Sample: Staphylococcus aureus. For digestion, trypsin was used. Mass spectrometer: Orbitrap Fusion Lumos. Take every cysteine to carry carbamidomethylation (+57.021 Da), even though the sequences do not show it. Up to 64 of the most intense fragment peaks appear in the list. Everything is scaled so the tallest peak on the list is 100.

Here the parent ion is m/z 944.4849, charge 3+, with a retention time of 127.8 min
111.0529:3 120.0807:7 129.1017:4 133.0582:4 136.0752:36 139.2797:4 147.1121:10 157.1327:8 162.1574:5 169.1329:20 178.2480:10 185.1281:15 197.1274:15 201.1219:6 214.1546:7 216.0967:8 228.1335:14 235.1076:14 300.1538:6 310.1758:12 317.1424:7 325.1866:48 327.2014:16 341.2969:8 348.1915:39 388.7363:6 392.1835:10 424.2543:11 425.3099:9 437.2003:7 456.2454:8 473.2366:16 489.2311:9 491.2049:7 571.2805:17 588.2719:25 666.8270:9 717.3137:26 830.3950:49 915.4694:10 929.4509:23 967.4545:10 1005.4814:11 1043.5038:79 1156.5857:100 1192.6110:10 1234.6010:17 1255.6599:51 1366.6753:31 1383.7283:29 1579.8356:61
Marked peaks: 147.1121 is y1; 310.1758 is y2; 473.2366 is y3; 588.2719 is y4; 717.3137 is y5; 830.3950 is y6; 929.4509 is y7; 1043.5038 is y8; 1156.5857 is y9; 1255.6599 is y10; 1383.7283 is y11; 1579.8356 is y13; 185.1281 is b2; 348.1915 is b3; 129.1017 is y1-H2O; 1366.6753 is y11-NH3; 1005.4814 is b10-H2O; 1234.6010 is b12-H2O; 157.1327 is a2; 169.1329 is internal-PV-CO; 197.1274 is internal-PV; 216.0967 is internal-SQ; 228.1335 is internal-VQ; 235.1076 is internal-AY; 325.1866 is internal-PVQ; 327.2014 is internal-VQV; 392.1835 is internal-YLD; 424.2543 is internal-PVQV; 456.2454 is internal-NVLE; 136.0752 is imm Y
Best candidate: LAYLDSTATSQTPVQVLNVLEDYYK 99%
Elemental formula: C128H199N29O43; Calculated mass: 2830.4277 Da; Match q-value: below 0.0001; Order taken from the database: L1-A2, L4-T12, P13-V14